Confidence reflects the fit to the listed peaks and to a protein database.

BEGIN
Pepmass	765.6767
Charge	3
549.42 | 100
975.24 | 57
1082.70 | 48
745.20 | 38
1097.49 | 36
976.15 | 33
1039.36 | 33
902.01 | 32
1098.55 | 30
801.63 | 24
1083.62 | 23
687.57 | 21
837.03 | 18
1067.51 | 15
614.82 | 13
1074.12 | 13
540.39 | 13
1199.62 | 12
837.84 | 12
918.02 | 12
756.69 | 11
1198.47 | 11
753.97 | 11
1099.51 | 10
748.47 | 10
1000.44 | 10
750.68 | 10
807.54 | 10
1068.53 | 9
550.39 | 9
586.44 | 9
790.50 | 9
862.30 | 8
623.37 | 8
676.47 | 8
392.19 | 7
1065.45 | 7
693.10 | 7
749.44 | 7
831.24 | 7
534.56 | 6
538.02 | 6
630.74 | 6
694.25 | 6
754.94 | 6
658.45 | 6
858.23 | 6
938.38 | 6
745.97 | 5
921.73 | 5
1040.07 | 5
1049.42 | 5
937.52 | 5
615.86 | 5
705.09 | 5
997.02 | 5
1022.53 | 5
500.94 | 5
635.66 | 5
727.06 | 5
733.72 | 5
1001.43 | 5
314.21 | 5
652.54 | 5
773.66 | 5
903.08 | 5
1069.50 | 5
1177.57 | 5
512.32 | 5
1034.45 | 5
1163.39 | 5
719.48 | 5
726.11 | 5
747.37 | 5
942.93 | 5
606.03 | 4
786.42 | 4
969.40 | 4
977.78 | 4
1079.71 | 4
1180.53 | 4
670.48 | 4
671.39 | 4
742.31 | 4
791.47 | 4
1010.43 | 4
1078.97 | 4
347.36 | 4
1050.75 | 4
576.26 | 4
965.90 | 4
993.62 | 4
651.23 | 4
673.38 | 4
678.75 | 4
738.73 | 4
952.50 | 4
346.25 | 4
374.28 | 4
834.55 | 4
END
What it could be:
* MSQFEALMEMPPFEDHVEK, confident, 99%
Mods: none
Explained intensity: 48%
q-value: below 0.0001
Measured neutral mass: 2294.008 Da
Identified fragments:
549.42: y9^2
975.24: y16^2
1082.70: y18^2
745.20: y12^2
1097.49: y9
1039.36: y17^2
1098.55: y9 13C
801.63: y13^2
837.03: y14^2
1067.51: b9
614.82: y10^2
540.39: y9-H2O^2
1198.47: b10
1000.44: y8
807.54: b7
1068.53: b9 13C
790.50: b7-NH3
623.37: b5
938.38: b8
1001.43: y8 13C
512.32: y4
791.47: b7-NH3 13C

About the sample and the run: Organisms in this study: Bathymodiolus thermophilus and Bathymodiolus azoricus. Proteolysis was carried out with trypsin. Low-resolution MS/MS; allow 0.5 m/z on fragment masses.